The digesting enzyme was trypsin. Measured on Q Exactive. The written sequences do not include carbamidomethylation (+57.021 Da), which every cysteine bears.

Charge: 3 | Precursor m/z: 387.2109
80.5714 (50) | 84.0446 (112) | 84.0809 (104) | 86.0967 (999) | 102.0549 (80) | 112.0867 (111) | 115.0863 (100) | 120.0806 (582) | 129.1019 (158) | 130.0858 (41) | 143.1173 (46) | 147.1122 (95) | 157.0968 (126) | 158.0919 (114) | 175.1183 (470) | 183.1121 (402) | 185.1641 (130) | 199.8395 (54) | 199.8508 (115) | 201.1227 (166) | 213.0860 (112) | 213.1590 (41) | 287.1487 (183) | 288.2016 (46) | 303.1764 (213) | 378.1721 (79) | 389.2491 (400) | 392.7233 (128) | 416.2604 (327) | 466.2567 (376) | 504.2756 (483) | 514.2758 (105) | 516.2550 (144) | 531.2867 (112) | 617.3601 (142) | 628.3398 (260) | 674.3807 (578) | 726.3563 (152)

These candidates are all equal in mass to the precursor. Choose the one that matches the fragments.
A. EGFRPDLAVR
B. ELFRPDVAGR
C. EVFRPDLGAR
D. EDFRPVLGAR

Choice C, EVFRPDLGAR. b and y ions matched to peaks: 1 for A, 2 for B, 7 for C and 3 for D.

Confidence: confident
Labelled peaks: y(1) = 175.1183; y(3) = 303.1764; y(4) = 416.2604; y(5) = 531.2867; y(6) = 628.3398; y(7)(2+) = 392.7233; y(8)(2+) = 466.2567; y(1)-17 = 158.0919; b(4)-18 = 514.2758; b(6)-18 = 726.3563; a(1) = 102.0549; a(2) = 201.1227; PD internal = 213.0860; FRPD internal = 516.2550; immonium E-18 = 84.0446; immonium L/I = 86.0967; immonium R-17 = 112.0867; immonium F = 120.0806